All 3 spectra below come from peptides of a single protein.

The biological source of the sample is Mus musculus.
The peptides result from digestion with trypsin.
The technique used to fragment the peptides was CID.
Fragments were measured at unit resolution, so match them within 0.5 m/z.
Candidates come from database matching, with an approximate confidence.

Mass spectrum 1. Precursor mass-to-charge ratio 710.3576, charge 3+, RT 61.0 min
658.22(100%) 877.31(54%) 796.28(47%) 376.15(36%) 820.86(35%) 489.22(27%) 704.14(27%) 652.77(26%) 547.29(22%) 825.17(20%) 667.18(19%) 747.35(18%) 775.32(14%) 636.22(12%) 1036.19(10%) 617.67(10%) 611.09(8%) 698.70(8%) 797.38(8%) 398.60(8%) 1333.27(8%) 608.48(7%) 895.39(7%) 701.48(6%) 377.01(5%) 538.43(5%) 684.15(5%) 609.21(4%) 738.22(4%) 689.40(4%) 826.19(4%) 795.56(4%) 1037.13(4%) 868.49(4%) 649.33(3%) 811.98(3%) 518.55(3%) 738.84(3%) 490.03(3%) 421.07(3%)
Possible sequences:
1. (+229.16)-SC(+57.02)C(+57.02)TSPNPTVC(+57.02)FLK(+229.16) [0.99]
Assigned peaks: 376.15 (y(1)) | 377.01 (y(1) isotope) | 398.60 (y(4)²⁺) | 489.22 (y(2)) | 490.03 (y(2) isotope) | 518.55 (b(7)²⁺) | 547.29 (y(7)²⁺) | 617.67 (b(9)²⁺) | 636.22 (y(3)) | 652.77 (y(9)²⁺) | 658.22 (b(10)-H2O²⁺) | 667.18 (b(10)²⁺) | 704.14 (p-H2O³⁺) | 747.35 (b(11)²⁺ or y(11)²⁺) | 796.28 (y(4)) | 797.38 (y(4) isotope) | 820.86 (b(12)²⁺) | 825.17 (b(5)) | 826.19 (b(5) isotope) | 868.49 (b(13)-H2O²⁺) | 877.31 (b(13)²⁺ or y(5)-H2O) | 895.39 (y(5)) | 1036.19 (b(7)) | 1037.13 (b(7) isotope)

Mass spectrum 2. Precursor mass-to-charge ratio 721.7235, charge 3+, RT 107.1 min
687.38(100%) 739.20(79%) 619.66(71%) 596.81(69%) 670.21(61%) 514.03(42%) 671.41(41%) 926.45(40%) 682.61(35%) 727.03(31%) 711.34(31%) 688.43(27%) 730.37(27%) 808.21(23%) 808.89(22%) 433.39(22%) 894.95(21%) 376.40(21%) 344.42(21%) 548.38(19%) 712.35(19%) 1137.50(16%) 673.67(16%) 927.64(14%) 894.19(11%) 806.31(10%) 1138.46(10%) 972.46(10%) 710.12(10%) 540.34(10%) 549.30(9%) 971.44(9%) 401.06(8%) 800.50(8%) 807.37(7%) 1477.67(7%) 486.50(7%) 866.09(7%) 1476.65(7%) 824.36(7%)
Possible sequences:
1. (+229.16)-YFMPASPNPELPDVK(+229.16) [0.99]
Assigned peaks: 344.42 (y(4)²⁺) | 376.40 (y(1)) | 401.06 (y(5)²⁺) | 514.03 (y(7)²⁺) | 540.34 (b(2)) | 619.66 (y(9)²⁺) | 682.61 (b(10)²⁺) | 687.38 (y(4)) | 688.43 (y(4) isotope) | 739.20 (b(11)²⁺) | 800.50 (y(5)) | 926.45 (b(6)) | 927.64 (b(6) isotope) | 1137.50 (b(8)) | 1138.46 (b(8) isotope) | 1476.65 (b(11)) | 1477.67 (b(11) isotope)

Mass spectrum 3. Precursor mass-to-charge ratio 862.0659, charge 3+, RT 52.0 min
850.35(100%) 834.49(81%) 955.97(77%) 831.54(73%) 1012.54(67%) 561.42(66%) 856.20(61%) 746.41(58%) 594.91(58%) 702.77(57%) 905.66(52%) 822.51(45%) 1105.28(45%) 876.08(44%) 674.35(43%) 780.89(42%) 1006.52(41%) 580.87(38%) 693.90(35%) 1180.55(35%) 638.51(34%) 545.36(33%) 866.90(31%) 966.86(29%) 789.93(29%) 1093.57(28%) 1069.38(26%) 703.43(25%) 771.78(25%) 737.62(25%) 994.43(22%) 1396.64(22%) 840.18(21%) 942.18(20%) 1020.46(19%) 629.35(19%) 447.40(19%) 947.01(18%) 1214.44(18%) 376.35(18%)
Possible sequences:
1. (+229.16)-SLDEC(+57.02)C(+57.02)H(+57.02)SESSTAC(+57.02)LNAK(+229.16) [0.85]
Assigned peaks: 376.35 (y(1)) | 447.40 (y(2)) | 545.36 (b(3)) | 561.42 (y(3)) | 594.91 (b(7)²⁺) | 629.35 (b(8)-H2O²⁺) | 638.51 (b(8)²⁺) | 674.35 (y(4) or b(4)) | 693.90 (b(9)-H2O²⁺) | 702.77 (b(9)²⁺) | 737.62 (b(10)-H2O²⁺) | 746.41 (b(10)²⁺) | 780.89 (b(11)-H2O²⁺) | 789.93 (b(11)²⁺) | 831.54 (b(12)-H2O²⁺) | 834.49 (y(5)) | 840.18 (b(12)²⁺) | 856.20 (p-H2O³⁺) | 866.90 (b(13)-H2O²⁺ or y(13)-H2O²⁺) | 876.08 (y(13)²⁺ or b(13)²⁺) | 905.66 (y(6)) | 947.01 (b(14)-H2O²⁺ or y(14)-H2O²⁺) | 955.97 (y(14)²⁺ or b(14)²⁺) | 994.43 (b(6)) | 1006.52 (y(7)) | 1012.54 (b(15)²⁺) | 1020.46 (y(15)²⁺) | 1093.57 (y(8)) | 1105.28 (b(17)²⁺) | 1180.55 (y(9)) | 1396.64 (y(11))

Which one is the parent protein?
Vitamin D-binding protein (GC, Q3MHN5, Bos taurus).

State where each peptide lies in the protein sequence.
SCCTSPNPTVCFLK (188-201), YFMPASPNPELPDVK (312-326), SLDECCHSESSTACLNAK (370-387).

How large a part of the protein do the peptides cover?
That is 47 of 474 residues, so 10%.